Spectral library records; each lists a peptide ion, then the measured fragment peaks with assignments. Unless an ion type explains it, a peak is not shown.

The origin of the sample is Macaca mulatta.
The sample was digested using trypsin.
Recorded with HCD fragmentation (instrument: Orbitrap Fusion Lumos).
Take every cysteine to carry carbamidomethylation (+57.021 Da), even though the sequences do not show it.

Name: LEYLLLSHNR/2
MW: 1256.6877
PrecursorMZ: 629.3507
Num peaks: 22
136.076 39 Imm-Y
175.119 14 y1
215.139 41 a2
243.134 75 b2
249.162 19 internal YL-CO
277.155 18 internal YL
289.161 15 y2
370.212 9 y6^2
390.240 11 internal YLL
406.198 50 b3
426.224 16 y3
491.289 11 a4
508.291 18 y8^2
513.255 67 y4
519.282 17 b4
572.809 13 y9^2
626.340 100 y5
632.369 10 b5
739.425 92 y6
852.509 58 y7
1015.572 74 y8
1144.618 9 y9
Estimated probability: 99%

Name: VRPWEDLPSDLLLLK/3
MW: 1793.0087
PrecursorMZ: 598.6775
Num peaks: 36
147.113 4 y1
157.097 2 internal PS-CO
185.092 2 internal PS
239.151 11 b2-NH3
245.077 1 internal ED
256.177 9 b2
260.197 4 y2
284.139 3 internal PW
300.119 5 internal PSD
334.680 1 b5^2
340.260 1 internal LLL
342.205 2 internal DLL
373.282 5 y3
392.194 7 b6^2
413.202 6 internal DLPS
429.235 2 internal SDLL
448.736 6 b7^2
449.785 39 y8^2
455.288 1 internal DLLL
486.366 3 y4
526.288 8 internal PSDLL
528.210 9 internal PWED
539.306 5 b4
639.373 11 internal PSDLLL
668.353 5 b5
714.477 6 y6
765.368 1 b6-H2O
783.380 100 b6
801.510 22 y7
868.470 3 a7
878.454 1 b7-H2O
880.552 5 y8-H2O
896.464 37 b7
898.561 55 y8
1126.670 1 y10
1195.574 1 b10
Estimated probability: 99%

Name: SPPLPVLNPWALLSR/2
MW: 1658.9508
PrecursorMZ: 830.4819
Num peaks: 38
157.097 23 a2
159.091 1 Imm-W
167.081 2 b2-H2O
169.133 3 internal PV-CO
173.128 2 internal LS-CO
175.118 1 y1
183.149 6 internal PL-CO
185.091 16 b2
195.112 2 internal PP
197.128 3 internal PV
201.123 1 internal LS
211.144 2 internal PL
264.134 8 b3-H2O
282.144 29 b3
308.196 5 internal PPL
310.211 2 internal LPV
367.234 8 a4
375.238 2 y3
377.219 4 b4-H2O
395.229 19 b4
421.748 1 y7^2
424.256 2 internal PVLN
488.317 1 y4
559.355 1 y5
573.335 1 b6-H2O
591.350 1 b6
617.401 1 internal PPLPVL
633.371 7 y11^2
704.440 1 b7
745.443 1 y6
786.967 16 y14^2
842.488 16 y7
956.532 12 y8
1069.617 10 y9
1168.684 5 y10
1265.735 100 y11
1378.821 8 y12
1475.871 36 y13
Estimated probability: 99%